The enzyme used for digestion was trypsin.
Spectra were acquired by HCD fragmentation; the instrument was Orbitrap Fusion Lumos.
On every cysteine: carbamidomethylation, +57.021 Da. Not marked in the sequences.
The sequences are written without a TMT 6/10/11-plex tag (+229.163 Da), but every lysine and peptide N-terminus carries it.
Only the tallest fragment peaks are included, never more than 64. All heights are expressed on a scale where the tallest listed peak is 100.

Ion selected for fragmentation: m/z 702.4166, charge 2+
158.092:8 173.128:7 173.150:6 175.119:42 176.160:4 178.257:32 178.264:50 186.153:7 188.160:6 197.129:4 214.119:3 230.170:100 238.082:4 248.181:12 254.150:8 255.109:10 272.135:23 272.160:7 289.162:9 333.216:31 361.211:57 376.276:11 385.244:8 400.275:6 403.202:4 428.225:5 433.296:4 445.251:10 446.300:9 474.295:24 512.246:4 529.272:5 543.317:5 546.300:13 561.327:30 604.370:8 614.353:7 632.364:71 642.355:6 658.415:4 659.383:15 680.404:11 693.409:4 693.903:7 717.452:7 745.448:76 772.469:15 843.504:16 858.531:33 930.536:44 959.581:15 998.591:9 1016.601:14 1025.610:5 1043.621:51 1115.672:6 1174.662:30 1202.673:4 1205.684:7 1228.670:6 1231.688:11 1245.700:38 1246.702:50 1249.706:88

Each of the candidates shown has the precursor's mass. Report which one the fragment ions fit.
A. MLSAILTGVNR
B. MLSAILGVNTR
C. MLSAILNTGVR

A, MLSAILTGVNR.

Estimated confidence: 0.99
Labelled peaks: y1-17 = 158.092, y1 = 175.119, internal-VN = 214.119, intact tag = 230.170, internal-LSA-18 = 254.150, y2-17 = 272.135, internal-LSA = 272.160, y2 = 289.162, a1 = 333.216, b1 = 361.211, internal-LSAI = 385.244, y4-17 = 428.225, y4 = 445.251, a2 = 446.300, b2 = 474.295, y5-17 = 529.272, b3-18 = 543.317, y5 = 546.300, b3 = 561.327, a4 = 604.370, b4-18 = 614.353, b4 = 632.364, y6-17 = 642.355, y6 = 659.383, parent-18^2 = 693.409, parent-17^2 = 693.903, a5 = 717.452, b5 = 745.448, y7 = 772.469, y8 = 843.504, b6 = 858.531, y9 = 930.536, b7 = 959.581, b8-18 = 998.591, b8 = 1016.601, y10-18 = 1025.610, y10 = 1043.621, b9 = 1115.672